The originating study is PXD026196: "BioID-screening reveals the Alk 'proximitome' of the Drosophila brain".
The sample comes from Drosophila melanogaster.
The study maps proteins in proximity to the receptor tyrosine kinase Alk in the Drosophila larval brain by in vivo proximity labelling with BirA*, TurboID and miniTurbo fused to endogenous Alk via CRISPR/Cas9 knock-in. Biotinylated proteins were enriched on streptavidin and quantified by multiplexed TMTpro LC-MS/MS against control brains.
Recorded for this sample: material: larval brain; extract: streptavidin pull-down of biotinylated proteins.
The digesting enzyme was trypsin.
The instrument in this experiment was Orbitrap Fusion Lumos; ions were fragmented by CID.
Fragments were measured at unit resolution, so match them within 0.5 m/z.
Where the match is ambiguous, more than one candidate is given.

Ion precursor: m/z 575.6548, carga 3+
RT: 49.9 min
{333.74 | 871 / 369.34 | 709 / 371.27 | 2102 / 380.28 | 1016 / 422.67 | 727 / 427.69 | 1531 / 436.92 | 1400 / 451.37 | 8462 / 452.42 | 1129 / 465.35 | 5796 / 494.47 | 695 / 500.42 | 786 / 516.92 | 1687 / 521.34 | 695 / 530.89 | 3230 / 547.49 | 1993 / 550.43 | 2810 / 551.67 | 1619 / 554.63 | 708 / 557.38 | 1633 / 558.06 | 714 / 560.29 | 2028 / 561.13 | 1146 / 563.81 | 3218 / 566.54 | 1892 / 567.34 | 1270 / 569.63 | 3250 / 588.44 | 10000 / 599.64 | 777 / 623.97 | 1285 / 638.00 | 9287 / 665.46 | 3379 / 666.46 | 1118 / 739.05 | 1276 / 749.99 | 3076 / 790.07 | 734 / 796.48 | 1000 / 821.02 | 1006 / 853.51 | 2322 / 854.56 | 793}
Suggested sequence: (+304.21)-HESTLGMDVK(+304.21) - firm
Chemical formula: C62[13C]14H127N15[15N]4O23S; Calculated mass: 1723.9424 Da; Precursor error: +0.1 ppm; Matched intensity: 59%; Bonds covered: 6 of 9; Order not fixed by the main ion series: H1-T4
Labelled peaks:
ion	m/z
y1	451.37
y2	550.43
y3	665.46
y4	796.48
y5	853.51
b4(2+)	380.28
b5(2+)	436.92
b6(2+)	465.35
b7(2+)	530.89
b8(2+)	588.44
b9(2+)	638.00
y5(2+) or b5-H2O(2+)	427.69
y1 iso1	452.42
y3 iso1	666.46